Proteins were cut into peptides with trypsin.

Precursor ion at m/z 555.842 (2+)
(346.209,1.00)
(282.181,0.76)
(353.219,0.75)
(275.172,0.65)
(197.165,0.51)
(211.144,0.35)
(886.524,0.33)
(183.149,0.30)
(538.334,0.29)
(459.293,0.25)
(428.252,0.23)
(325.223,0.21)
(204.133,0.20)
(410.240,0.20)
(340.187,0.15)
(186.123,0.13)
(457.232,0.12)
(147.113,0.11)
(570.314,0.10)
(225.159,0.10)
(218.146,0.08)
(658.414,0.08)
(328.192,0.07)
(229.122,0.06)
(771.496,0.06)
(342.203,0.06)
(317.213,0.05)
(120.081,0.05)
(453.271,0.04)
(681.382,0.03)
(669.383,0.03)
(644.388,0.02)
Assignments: y1 +K at 147.11, y6 at 658.41, y7 +L at 771.50, y8 +D at 886.52, b2 +[+26.0157]-VV at 225.16, b3 +D at 340.19, b4 +L at 453.27, b6 +VE at 681.38, a2 at 197.17, internal LVE at 342.20, internal DLVE at 457.23
Match: [+26.0157]-VVDLVELVAK (very likely, 85%) / other (long shot, 15%)
Mods: an acetaldehyde adduct on the N-terminus; Cleavages seen: 5 of 9; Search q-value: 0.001